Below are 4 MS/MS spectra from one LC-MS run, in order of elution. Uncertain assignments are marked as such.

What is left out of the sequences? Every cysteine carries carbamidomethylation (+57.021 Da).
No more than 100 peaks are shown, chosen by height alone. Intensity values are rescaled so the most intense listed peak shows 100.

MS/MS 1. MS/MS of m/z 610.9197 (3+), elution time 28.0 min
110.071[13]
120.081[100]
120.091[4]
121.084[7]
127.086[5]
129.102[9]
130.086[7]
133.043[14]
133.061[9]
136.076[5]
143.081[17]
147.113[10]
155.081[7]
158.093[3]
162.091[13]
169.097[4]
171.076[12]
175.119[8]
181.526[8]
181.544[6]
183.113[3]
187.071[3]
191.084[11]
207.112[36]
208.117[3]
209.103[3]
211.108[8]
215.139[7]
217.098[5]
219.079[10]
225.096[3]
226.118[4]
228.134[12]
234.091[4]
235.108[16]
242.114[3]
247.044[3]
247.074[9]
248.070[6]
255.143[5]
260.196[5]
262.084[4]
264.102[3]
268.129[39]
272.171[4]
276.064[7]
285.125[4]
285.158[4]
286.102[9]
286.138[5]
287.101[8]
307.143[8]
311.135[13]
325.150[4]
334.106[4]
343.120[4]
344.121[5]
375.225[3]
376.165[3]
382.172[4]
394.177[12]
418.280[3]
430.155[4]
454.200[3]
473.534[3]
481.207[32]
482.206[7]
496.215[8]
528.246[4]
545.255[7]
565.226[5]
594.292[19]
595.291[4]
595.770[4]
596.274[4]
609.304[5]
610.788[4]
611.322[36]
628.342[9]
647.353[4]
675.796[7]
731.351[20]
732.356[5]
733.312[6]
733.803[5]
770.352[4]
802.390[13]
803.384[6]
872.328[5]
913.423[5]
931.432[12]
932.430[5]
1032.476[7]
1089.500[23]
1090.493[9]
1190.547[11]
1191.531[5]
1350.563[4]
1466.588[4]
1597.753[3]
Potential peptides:
1. FSMN(deam)CTGTEAHISSCK (90%)
Modifications: deamidation on N4; Chemical formula: C73H115N21O28S3
Peak annotations:
110.071: immonium H
120.081: immonium F
121.084: immonium F isotope
129.102: y1-H2O
130.086: y1-NH3
133.043: immonium C(cam)
147.113: y1
191.084: internal SM-CO
207.112: a2
208.117: a2 isotope
209.103: internal AH
217.098: b2-H2O
219.079: internal SM
234.091: internal CT-CO
235.108: b2
247.074: internal MN(deam)
248.070: internal SC
262.084: internal CT
276.064: internal N(deam)C
307.143: y2
334.106: internal SMN(deam)
376.165: y3-H2O
394.177: y3
481.207: y4
545.255: y10++
594.292: y5
595.291: y5 isotope
595.770: y11++
596.274: y11++ isotope
675.796: y12++
731.351: y6
732.356: y6 isotope
733.312: y13++
802.390: y7
913.423: y8-H2O
931.432: y8
932.430: y8 isotope
1032.476: y9
1089.500: y10
1190.547: y11
1350.563: b12

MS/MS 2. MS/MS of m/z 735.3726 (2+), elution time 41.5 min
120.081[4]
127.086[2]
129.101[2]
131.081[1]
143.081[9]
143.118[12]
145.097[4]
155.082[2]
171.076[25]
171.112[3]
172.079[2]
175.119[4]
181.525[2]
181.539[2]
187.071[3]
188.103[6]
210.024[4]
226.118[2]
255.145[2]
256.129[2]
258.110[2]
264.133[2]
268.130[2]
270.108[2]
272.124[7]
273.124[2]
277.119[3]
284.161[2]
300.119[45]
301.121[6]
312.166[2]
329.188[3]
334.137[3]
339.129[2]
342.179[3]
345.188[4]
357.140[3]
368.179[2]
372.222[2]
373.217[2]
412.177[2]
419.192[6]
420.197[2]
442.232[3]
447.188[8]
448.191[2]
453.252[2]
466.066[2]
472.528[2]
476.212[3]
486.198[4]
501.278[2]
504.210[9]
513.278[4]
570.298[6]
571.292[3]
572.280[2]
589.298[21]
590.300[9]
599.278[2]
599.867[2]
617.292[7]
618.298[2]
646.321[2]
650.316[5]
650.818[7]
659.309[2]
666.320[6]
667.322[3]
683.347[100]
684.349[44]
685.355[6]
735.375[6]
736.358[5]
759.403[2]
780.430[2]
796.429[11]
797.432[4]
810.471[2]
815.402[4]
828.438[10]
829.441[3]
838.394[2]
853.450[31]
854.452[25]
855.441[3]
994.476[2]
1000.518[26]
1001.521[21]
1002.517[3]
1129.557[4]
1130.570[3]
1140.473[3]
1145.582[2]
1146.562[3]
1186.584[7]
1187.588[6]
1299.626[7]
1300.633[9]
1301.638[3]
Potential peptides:
1. GLP(ox)GEFGLP(ox)GP(ox)AGPR (65%)
2. GLP(ox)GEFGLP(ox)GPAGP(ox)R (5%)
Localization is not certain.
Peak annotations (best match):
120.081: immonium F
127.086: internal GP-CO
143.081: internal P(ox)G-CO
143.118: a2
155.082: internal GP
171.076: internal P(ox)G
171.112: b2
172.079: internal P(ox)G isotope
175.119: y1
187.071: internal GE
226.118: internal AGP
255.145: y2-NH3
277.119: internal EF
284.161: b3
300.119: internal P(ox)GE
301.121: internal P(ox)GE isotope
312.166: y3-NH3
329.188: y3
334.137: internal GEF
342.179: y7++
447.188: internal P(ox)GEF
448.191: internal P(ox)GEF isotope
504.210: internal P(ox)GEFG
513.278: y5
570.298: y6
589.298: a6
590.300: a6 isotope
599.278: b6-H2O
617.292: b6
618.298: b6 isotope
650.316: y13++
650.818: y13++ isotope
666.320: y7-NH3
667.322: y7-NH3 isotope
683.347: y7
684.349: y7 isotope
685.355: y7 2nd isotope
735.375: prec++
796.429: y8
797.432: y8 isotope
853.450: y9
854.452: y9 isotope
1000.518: y10
1001.521: y10 isotope
1002.517: y10 2nd isotope
1129.557: y11
1130.570: y11 isotope
1186.584: y12
1187.588: y12 isotope
1299.626: y13
1300.633: y13 isotope
1301.638: y13 2nd isotope

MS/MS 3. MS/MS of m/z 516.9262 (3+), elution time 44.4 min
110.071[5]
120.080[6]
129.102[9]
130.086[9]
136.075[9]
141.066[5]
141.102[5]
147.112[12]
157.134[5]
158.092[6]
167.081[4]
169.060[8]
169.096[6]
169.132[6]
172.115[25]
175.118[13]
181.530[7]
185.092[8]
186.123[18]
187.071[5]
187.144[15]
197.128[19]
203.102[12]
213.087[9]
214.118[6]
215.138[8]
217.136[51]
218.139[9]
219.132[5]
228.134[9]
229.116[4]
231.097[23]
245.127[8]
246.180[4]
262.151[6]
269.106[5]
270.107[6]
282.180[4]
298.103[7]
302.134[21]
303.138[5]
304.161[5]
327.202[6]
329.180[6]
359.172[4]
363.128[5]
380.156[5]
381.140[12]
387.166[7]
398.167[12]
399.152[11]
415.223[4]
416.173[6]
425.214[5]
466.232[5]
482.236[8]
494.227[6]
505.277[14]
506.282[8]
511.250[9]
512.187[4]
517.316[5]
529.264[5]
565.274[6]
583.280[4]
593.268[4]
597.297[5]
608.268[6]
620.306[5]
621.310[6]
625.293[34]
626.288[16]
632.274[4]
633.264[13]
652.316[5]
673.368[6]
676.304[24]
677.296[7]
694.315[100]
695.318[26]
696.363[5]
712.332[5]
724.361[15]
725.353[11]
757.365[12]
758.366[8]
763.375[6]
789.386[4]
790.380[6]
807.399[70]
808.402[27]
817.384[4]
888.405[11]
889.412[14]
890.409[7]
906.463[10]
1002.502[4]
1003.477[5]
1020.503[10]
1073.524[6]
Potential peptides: none found

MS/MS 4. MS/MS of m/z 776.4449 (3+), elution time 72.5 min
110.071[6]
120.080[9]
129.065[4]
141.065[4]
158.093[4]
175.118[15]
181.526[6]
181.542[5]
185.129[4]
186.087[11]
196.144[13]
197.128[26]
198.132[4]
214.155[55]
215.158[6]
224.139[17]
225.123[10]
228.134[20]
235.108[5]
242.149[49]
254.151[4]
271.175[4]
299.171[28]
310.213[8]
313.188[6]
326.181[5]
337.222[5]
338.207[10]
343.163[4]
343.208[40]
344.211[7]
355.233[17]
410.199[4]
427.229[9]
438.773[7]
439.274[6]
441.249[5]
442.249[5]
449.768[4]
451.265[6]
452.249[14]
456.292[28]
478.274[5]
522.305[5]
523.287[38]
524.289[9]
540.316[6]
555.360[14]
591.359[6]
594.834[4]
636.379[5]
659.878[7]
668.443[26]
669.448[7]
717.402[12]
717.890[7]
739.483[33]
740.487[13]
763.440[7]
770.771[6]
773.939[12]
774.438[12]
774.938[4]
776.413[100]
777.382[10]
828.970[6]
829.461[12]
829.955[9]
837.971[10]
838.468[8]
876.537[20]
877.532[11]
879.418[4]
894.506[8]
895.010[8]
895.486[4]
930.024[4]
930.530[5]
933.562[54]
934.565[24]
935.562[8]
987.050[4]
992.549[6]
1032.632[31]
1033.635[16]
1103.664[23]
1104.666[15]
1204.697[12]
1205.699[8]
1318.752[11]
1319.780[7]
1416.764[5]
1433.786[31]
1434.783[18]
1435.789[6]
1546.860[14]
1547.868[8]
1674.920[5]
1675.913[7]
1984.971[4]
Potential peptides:
1. QLINALQIN(deam)NTAVGHALVLPAR (99%)
Modifications: deamidation on N9; Chemical formula: C103H175N31O30; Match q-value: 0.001
Peak annotations:
110.071: immonium H
158.093: y1-NH3
175.118: y1
185.129: internal AL
186.087: internal NA
214.155: a2
215.158: a2 isotope
224.139: b2-H2O
225.123: b2-NH3
228.134: internal IN
242.149: b2
299.171: internal INA
310.213: internal VLP
313.188: internal ALQ
326.181: y3-NH3
337.222: b3-H2O
338.207: b3-NH3
343.163: internal IN(deam)N
343.208: y3
344.211: y3 isotope
355.233: b3
427.229: internal NALQ
438.773: y8++
439.274: y8++ isotope
451.265: b4-H2O
452.249: b4-NH3
456.292: y4
522.305: b5-H2O
523.287: b5-NH3
524.289: b5-NH3 isotope
540.316: b5
555.360: y5
636.379: b6-NH3
659.878: y13++
668.443: y6
669.448: y6 isotope
717.402: y14++
739.483: y7
740.487: y7 isotope
763.440: b7-H2O
770.771: prec-NH3+++
773.939: y15++
774.438: y15++ isotope
774.938: y15++ 2nd isotope
828.970: y16-H2O++
829.461: y16-NH3++
837.971: y16++
838.468: y16++ isotope
876.537: y8
894.506: y17++
895.010: y17++ isotope
930.024: y18++
930.530: y18++ isotope
933.562: y9
934.565: y9 isotope
935.562: y9 2nd isotope
987.050: y19++
992.549: b9-NH3
1032.632: y10
1033.635: y10 isotope
1103.664: y11
1104.666: y11 isotope
1204.697: y12
1205.699: y12 isotope
1318.752: y13
1416.764: y14-NH3
1433.786: y14
1434.783: y14 isotope
1435.789: y14 2nd isotope
1546.860: y15
1547.868: y15 isotope
1674.920: y16
1675.913: y16 isotope

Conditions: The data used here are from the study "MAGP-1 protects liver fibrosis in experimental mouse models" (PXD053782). Origin (species): Mus musculus. The study asks how loss of the microfibril protein MFAP-2 affects the extracellular matrix in fibrotic mouse liver. Livers from Mfap2 knockout mice and wild-type littermates, both given carbon tetrachloride (CCl4) for 8 weeks, were decellularized, and the insoluble matrisome of the scaffolds was compared by label-free proteomics. Experimental condition: material: liver extracellular matrix scaffold; genotype: wild type (Mfap2+/+ littermate); treatment: carbon tetrachloride (CCl4) injection; time: 8 weeks of CCl4; extract: decellularized insoluble matrix, in-solution digest. Proteins were subjected to digestion with trypsin. Fragment spectra were generated by HCD and measured on LTQ Orbitrap Elite.